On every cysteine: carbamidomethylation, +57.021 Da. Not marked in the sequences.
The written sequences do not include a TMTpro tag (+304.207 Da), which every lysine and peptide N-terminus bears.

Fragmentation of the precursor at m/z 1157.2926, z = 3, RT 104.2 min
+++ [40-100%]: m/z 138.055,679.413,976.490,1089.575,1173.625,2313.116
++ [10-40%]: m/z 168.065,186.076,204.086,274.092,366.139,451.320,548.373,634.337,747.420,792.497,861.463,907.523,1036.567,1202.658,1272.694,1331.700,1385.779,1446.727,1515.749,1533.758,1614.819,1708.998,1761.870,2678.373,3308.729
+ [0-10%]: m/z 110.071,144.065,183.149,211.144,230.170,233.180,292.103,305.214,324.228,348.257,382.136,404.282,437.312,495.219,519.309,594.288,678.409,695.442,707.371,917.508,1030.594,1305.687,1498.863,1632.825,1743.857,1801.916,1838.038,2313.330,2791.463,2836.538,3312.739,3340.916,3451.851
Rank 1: VDDLNDLLEDSVEPIILVHEDIPMK
How sure: secure
Alternatives: n/a
Mods: only the fixed ones | Elemental formula: C142[13C]14H255N31[15N]4O50S | Calculated mass: 3468.8559 Da | Explained intensity: 69% | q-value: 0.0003 | Protein: Sacsin (Sacs, D4A1D3) | Location: 1415-1439 | Protein's organism: Rattus norvegicus | Neutral mass: 3468.856 Da | Order not shown by the fragments: P14-I15, P23-M24
Fragment matches:
immonium H	110.071
int(PI-CO)	183.149
int(PI)	211.144
tag ion	305.214
int(PII)	324.228
int(HED)	382.136
b1	404.282
int(PIIL)	437.312
y1	451.320
int(HEDI)	495.219
b2	519.309
b3	634.337
y3	679.413
b4	747.420
y4	792.497
b5	861.463
y5	907.523
b6	976.490
y6	1036.567
b7	1089.575
y7	1173.625
b8	1202.658
y8	1272.694
b9	1331.700
y9	1385.779
b10	1446.727
y10	1498.863
b11-H2O	1515.749
b11	1533.758
b12-H2O	1614.819
b12	1632.825
y12	1708.998
b13-H2O	1743.857
b13	1761.870
y13	1838.038
b21	2678.373
b22	2791.463
y22	2836.538

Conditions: Species of origin: Rattus norvegicus. Sample details: material: hippocampus; time: aged (70 weeks old at start); tmt mix: ethanol gavage and water gavage rats; fraction: 18. Digestion of the proteins employed trypsin. Tandem mass spectra were obtained on Q Exactive HF.